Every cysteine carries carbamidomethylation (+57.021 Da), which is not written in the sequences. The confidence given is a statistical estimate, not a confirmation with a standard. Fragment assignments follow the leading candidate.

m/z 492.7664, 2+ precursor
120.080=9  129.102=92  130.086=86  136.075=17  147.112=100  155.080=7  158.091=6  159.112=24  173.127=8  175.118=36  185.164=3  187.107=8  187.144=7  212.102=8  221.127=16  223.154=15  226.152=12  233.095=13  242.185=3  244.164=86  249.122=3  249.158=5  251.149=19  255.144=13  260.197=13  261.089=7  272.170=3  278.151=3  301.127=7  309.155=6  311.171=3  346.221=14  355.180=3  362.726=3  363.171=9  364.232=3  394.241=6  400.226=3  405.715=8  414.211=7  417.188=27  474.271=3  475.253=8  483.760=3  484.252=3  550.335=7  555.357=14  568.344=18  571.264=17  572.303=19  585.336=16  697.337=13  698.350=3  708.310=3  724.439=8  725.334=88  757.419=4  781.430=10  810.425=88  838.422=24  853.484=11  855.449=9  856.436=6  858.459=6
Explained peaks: 147.112 -> y1 +K | 260.197 -> y2 +I | 568.344 -> y6 | 724.439 -> y7 +R | 362.726 -> y7^2+ | 853.484 -> y8 +E | 261.089 -> b2 +ME | 417.188 -> b3 +R | 571.264 -> b5 +PG | 725.334 -> b7 +PG | 363.171 -> b7^2+ | 838.422 -> b8 +I | 129.102 -> y1-H2O | 130.086 -> y1-NH3 | 242.185 -> y2-H2O | 708.310 -> b7-NH3 | 233.095 -> a2 | 697.337 -> a7 | 810.425 -> a8 | 483.760 -> parent-H2O^2+ | 484.252 -> parent-NH3^2+ | 212.102 -> int. GPG | 309.155 -> int. PGPG
Top hit: MERPGPGIK
Assignment confidence: 99%
Modifications: none
Precursor mass error: -4.0 ppm
Share of listed intensity explained: 58%
Backbone bonds with an ion: 6 of 8
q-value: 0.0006
Protein match: Inositol-3-phosphate synthase 1 (Isyna1, Q9JHU9)
Position in protein: 508-516
Observed mass: 983.518 Da

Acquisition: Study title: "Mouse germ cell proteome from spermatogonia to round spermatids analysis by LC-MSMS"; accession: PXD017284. Source species: Mus musculus. Sample details: material: male germ cells; fraction: fraction 2. The protease used was trypsin. The instrument in this experiment was Q Exactive HF; ions were fragmented by HCD.